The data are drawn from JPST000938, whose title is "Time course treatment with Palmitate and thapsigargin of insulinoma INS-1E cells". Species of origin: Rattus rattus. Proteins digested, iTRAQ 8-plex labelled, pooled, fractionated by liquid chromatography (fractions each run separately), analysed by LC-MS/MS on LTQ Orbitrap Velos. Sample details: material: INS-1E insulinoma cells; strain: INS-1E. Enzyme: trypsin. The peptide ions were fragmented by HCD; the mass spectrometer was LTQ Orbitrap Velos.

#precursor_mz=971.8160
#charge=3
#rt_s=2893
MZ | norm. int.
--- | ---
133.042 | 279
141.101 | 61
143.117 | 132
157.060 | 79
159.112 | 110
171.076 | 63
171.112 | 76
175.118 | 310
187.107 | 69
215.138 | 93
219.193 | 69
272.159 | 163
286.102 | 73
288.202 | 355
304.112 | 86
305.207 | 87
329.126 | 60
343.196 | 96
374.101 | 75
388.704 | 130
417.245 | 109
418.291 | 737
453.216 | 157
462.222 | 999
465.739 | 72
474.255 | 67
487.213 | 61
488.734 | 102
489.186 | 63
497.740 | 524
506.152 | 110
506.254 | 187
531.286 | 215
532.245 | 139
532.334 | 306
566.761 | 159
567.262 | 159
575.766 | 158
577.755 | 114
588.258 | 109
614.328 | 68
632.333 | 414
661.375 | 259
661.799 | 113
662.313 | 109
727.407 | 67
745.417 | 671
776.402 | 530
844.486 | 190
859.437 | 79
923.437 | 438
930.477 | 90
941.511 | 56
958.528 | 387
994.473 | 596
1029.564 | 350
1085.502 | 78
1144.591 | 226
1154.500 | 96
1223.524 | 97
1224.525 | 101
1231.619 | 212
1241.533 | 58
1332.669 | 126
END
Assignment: (itraq8)-LNEDM(ox)AC(cam)SVAGITSDANVLTNELR 99%
Modified residues: an iTRAQ 8-plex tag on the N-terminus, oxidation on M5 and carbamidomethylation on C7
Formula: C112[13C]7H201N34[15N]O45S2
Precursor error: +3.4 ppm
Share of listed intensity explained: 69%
Protein: Proteasome subunit alpha type-4 (Psma4, P21670)
Observed mass: 2912.426 Da
Residues whose order the peaks leave open: V9-I12
Peak identities:
y1+	175.12
y2+	288.20
y3+	417.25
y4+	531.29
y5+	632.33
y6+	745.42
y7+	844.49
y8+	958.53
y9+	1029.56
y10+	1144.59
y11+	1231.62
y12+	1332.67
b1+	418.29
b2+	532.33
b3+	661.38
b4+	776.40
b5+	923.44
b6+	994.47
b7+	1154.50
b8+	1241.53
y5-H2O+	614.33
y6-H2O+	727.41
y8-NH3+	941.51
b5-CH4SO+	859.44
b6-CH4SO+	930.48
b8-H2O+	1223.52
b8-NH3+	1224.53
int(VA-CO)	143.12
int(SV-CO)	159.11
int(VA)	171.11
int(SV)	187.11
int(IT)	215.14
int(GIT)	272.16
int(TSD-H2O)	286.10
int(TSD)	304.11
int(AGIT)	343.20
int(NEDM(ox))	506.15
immonium C(cam)	133.04
intact tag	305.21